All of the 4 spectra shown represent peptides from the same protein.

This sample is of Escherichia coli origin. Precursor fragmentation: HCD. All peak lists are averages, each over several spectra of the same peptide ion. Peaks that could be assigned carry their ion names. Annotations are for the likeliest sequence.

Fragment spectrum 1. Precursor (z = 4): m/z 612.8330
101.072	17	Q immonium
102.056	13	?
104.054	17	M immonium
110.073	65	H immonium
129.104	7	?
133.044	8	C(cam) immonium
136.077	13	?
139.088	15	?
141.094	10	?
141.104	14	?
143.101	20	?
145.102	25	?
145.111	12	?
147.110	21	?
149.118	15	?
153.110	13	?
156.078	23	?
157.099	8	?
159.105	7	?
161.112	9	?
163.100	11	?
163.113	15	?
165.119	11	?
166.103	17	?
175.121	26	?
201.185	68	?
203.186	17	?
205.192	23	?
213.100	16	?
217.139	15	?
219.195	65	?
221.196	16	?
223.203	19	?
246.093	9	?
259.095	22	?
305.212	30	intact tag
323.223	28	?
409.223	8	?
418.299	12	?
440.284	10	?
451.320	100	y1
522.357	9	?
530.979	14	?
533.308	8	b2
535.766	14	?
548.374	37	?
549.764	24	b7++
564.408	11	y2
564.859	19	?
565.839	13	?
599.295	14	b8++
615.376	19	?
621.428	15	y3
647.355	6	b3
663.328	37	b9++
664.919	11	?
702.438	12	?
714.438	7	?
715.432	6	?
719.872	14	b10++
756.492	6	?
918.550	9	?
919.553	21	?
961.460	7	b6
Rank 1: (+304.21)-PMNC(+57.02)PGHVQIFNQGLK(+304.21) (99%)

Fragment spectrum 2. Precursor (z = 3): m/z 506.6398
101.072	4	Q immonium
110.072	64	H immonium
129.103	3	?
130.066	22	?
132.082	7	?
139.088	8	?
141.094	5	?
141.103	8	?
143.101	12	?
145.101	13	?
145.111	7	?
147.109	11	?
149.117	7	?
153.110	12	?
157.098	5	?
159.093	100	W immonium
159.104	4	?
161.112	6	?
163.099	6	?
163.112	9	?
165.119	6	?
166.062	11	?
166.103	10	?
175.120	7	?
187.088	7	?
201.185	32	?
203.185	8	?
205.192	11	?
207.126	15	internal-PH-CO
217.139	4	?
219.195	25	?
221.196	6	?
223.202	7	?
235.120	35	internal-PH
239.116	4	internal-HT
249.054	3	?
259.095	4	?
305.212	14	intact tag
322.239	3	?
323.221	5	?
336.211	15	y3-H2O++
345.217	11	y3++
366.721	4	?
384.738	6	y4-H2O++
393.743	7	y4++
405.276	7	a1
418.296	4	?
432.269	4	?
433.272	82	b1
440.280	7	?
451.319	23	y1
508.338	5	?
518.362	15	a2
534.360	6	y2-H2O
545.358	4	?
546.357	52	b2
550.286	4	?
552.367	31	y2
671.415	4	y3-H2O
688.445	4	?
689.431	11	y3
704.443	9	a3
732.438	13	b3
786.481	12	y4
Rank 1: (+304.21)-QLWPHTK(+304.21) (99%)

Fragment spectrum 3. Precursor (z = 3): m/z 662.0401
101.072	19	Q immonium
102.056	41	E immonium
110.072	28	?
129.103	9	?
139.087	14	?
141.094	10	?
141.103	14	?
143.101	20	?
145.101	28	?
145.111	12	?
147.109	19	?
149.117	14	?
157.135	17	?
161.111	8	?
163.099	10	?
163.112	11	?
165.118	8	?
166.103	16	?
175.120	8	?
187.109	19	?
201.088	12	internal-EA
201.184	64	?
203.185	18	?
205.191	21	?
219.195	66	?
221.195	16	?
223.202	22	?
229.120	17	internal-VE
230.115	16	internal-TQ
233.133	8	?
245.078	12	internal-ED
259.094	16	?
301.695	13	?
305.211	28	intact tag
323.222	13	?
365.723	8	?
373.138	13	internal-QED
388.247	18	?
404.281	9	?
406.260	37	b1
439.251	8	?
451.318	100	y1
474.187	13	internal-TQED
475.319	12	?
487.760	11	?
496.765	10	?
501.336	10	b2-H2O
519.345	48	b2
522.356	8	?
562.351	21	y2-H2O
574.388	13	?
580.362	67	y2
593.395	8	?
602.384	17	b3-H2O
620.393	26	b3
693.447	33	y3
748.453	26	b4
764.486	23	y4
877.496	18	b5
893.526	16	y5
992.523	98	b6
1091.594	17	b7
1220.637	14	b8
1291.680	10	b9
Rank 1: (+304.21)-TLTQEDVEALEK(+304.21) (99%)

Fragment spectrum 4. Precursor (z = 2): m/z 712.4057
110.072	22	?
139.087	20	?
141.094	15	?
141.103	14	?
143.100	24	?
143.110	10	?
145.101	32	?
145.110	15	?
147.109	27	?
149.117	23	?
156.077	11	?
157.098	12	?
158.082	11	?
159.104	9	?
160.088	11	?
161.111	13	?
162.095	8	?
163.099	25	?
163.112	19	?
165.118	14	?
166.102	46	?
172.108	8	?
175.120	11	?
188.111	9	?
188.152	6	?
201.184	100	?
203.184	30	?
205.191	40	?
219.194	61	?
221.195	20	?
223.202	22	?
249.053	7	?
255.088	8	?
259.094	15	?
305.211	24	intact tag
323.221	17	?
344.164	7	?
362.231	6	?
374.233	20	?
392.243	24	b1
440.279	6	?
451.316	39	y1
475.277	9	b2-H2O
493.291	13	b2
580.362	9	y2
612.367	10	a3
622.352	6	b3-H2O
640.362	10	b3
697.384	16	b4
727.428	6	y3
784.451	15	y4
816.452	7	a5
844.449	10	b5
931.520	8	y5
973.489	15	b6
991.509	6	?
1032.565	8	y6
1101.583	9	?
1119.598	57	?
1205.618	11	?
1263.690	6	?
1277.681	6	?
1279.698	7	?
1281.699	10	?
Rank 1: (+304.21)-STFGFEK(+304.21) (99%)

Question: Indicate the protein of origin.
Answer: Threonine--tRNA ligase (thrS, P0A8M3).

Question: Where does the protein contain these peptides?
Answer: QLWPHTK (85-91), TLTQEDVEALEK (111-122), PMNCPGHVQIFNQGLK (331-346), STFGFEK (409-415).

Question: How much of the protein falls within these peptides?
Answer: A total of 42 of 642 residues (7%).